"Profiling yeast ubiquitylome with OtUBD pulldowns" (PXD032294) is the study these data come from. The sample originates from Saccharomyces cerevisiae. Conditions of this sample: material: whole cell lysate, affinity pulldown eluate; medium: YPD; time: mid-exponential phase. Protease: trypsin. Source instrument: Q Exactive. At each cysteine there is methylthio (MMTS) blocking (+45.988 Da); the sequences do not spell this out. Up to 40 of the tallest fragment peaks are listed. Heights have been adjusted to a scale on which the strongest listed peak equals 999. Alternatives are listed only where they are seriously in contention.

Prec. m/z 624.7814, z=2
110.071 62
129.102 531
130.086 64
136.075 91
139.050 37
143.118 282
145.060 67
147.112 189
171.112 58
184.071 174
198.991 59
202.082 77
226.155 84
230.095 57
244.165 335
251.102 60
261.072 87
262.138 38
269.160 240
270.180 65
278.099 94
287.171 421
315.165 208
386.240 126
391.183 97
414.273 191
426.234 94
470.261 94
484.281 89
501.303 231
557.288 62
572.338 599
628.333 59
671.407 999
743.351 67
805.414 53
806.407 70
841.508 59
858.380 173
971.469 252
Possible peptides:
* CKLDDASPEPK, 99%
Modifications: only the fixed ones
Explained intensity: 33%
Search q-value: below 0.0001
Protein match: Methionine--tRNA ligase, cytoplasmic (MES1, P00958)
Location: 367-377
Neutral mass: 1247.548 Da
Fragment assignments:
129.102 → y1-18
130.086 → y1-17
147.112 → y1
226.155 → y2-18
244.165 → y2
261.072 → b2-17
278.099 → b2
391.183 → b3
470.261 → y4
557.288 → y5
628.333 → y6
743.351 → y7
858.380 → y8
971.469 → y9